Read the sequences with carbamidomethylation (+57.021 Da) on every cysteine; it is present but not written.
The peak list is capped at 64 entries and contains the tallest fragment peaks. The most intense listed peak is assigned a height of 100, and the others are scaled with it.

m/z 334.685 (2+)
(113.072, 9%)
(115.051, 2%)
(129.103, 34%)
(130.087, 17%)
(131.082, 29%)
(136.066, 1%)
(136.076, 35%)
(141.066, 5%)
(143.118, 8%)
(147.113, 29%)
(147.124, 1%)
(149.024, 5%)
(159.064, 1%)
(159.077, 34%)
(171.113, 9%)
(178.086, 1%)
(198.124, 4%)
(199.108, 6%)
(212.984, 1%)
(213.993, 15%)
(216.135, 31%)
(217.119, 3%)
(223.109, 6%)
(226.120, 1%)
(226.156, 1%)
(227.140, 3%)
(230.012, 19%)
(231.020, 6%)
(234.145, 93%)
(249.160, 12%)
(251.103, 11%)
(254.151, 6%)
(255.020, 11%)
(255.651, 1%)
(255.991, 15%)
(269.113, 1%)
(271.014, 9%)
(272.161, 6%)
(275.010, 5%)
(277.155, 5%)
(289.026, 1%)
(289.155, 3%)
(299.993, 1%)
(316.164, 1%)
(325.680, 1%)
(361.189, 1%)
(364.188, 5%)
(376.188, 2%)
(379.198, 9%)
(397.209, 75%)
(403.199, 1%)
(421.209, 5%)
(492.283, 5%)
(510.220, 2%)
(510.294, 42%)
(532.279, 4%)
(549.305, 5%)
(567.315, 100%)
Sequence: TGLYSK
How sure: likely, 80%
Next best: TGIYSK [unlikely, 20%]
Mass alone cannot separate the I and L versions.
Precursor neutral mass: 667.355 Da
Assignments (first sequence):
y5: 567.315
y2: 234.145
y3: 397.209
y4: 510.294
imm. Y: 136.076
b2: 159.077
y1-H2O: 129.103
y2-H2O: 216.135
y1: 147.113
a2: 131.082
y1-NH3: 130.087
internal-LY-CO: 249.160
internal-YS: 251.103
y3-H2O: 379.198
internal-GL: 171.113
internal-GL-CO: 143.118
b3-H2O: 254.151
internal-YS-CO: 223.109
b3: 272.161
internal-LY: 277.155
internal-GLYS: 421.209
y4-H2O: 492.283
y5-H2O: 549.305
internal-LYS: 364.188
b2-H2O: 141.066
y2-NH3: 217.119
y4²⁺: 255.651
precursor-H2O²⁺: 325.680

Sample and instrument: Organism: Homo sapiens. Digestion was done with trypsin. The spectra were recorded with HCD fragmentation.